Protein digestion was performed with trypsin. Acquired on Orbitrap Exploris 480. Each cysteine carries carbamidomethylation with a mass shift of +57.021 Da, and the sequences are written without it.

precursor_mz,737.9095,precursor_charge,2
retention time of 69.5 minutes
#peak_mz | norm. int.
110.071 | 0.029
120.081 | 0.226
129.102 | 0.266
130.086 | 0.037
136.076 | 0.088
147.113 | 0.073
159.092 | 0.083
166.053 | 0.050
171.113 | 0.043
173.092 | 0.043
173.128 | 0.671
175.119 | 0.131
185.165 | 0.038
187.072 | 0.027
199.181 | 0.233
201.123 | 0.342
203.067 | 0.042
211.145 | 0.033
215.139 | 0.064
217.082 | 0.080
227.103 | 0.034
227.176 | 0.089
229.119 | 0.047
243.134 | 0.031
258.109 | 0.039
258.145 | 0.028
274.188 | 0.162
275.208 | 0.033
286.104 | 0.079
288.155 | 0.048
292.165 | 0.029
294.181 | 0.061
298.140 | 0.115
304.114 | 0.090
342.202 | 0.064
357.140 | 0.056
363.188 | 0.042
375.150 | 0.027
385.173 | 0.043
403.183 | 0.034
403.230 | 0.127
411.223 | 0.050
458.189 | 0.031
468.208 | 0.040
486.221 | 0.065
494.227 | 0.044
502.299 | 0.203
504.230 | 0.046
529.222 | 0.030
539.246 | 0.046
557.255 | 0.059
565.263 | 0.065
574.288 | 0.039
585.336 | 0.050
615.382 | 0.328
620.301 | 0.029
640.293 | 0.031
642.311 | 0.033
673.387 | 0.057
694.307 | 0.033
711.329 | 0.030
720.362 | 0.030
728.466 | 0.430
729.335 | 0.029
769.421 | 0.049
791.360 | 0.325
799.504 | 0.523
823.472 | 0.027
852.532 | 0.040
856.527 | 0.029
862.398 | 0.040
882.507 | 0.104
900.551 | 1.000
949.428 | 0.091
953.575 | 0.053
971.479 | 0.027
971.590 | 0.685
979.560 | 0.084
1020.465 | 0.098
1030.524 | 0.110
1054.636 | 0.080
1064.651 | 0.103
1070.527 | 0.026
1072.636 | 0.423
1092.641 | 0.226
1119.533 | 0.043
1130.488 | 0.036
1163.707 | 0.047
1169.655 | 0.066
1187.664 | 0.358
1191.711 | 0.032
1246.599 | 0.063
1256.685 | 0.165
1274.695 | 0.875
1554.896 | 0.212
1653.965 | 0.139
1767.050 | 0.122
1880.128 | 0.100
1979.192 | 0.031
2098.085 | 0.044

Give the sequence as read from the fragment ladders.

In neutral form, the 2+ precursor at m/z 737.9095 has a mass of 1473.804 Da.

y ladder (C-terminus first), start = water + proton (19.018):
y1 175.119: +156.101 = R
y2 274.188: +99.069 = V
y3 403.230: +129.042 = E
y4 502.299: +99.069 = V
y5 615.382: +113.083 = L/I
y6 728.466: +113.084 = L/I
y7 799.504: +71.038 = A
y8 900.551: +101.047 = T
y9 971.590: +71.039 = A
y10 1072.636: +101.046 = T
y11 1187.664: +115.028 = D
y12 1274.695: +87.031 = S
From the final y ion to the full peptide (MH+): 200.12 = a mass that would fit L/I + S, or T + V

The b ions, taken from the N-terminus, build up from a proton (1.007):
b2 201.123: +200.116 = a mass that would fit L/I + S, or T + V
b3 288.155: +87.032 = S
b4 403.183: +115.028 = D
b5 504.230: +101.047 = T

Reading, N- to C-terminus: [200.116 Da]SDTATALLVEVR (unresolved stretches are given as masses). I and L are not distinguished.

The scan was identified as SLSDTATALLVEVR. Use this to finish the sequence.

- SL: calculated 200.116, observed 200.116
Its calculated mass is 1473.804 Da, and the precursor gives 1473.804.

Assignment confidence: 99%
Annotation:
900.551 → y8
1274.695 → y12
971.590 → y9
173.128 → a2
799.504 → y7
728.466 → y6
1072.636 → y10
1187.664 → y11
201.123 → b2
615.382 → y5
199.181 → internal LL-CO
502.299 → y4
1256.685 → y12-H2O
274.188 → y2
175.119 → y1
403.230 → y3
304.114 → internal SDT
227.176 → internal LL
217.082 → internal DT
286.104 → internal SDT-H2O
1169.655 → y11-H2O
486.221 → b5-H2O
342.202 → internal LVE
557.255 → b6-H2O
953.575 → y9-H2O
585.336 → y11-H2O 2+
288.155 → b3
229.119 → internal VE
504.230 → b5
173.092 → internal TA
385.173 → b4-H2O
203.067 → internal SD
403.183 → b4
729.335 → b8-H2O
375.150 → internal SDTA
Further peaks fit a co-eluting peptide: LGVDLDRLPLVASAPEAMSEK [z=3] - y1 147.113, b2 171.113, y3 363.188, y4 494.227, y5 565.263, y6 694.307, b7 769.421, y7 791.360, y8 862.398, b8 882.507, y9 949.428, b9 979.560, y10 1020.465, b10 1092.641, y11 1119.533, b11 1191.711, y20 2098.085